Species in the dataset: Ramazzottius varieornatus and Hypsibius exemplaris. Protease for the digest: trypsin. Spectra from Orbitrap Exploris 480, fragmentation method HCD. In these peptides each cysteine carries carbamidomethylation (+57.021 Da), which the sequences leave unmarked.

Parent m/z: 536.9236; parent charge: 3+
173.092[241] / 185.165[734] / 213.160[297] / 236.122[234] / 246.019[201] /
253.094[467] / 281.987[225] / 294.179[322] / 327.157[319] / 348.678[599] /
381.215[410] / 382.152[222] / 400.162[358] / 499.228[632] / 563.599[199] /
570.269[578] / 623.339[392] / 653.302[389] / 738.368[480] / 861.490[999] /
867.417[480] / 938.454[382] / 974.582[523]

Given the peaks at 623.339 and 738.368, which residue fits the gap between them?
Difference 115.029, in line with aspartate (D) (residue mass 115.027).

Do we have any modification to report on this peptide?
Nope.

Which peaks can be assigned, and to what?
internal AT at 173.092, b2 at 253.094, y2 at 294.179, b6-H2O++ at 327.157, y3 at 381.215, b3-H2O at 382.152, b3 at 400.162, b4 at 499.228, b5 at 570.269, y5 at 623.339, b6-H2O at 653.302, y6 at 738.368, y7 at 867.417, y8 at 938.454

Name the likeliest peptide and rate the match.
HDFVATAEDELSFK
Conf.: near certain, 99%
Alternatives: none

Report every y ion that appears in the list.
y2, y3, y5, y6, y7 and y8.

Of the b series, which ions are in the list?
b2, b3, b4 and b5.

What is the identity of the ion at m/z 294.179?
The ion at m/z 294.179 is y2, corresponding to the last 2 residues (FK), charge 1+.

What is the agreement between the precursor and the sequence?
Calculation gives m/z 536.9229, hence an error of +1.4 ppm.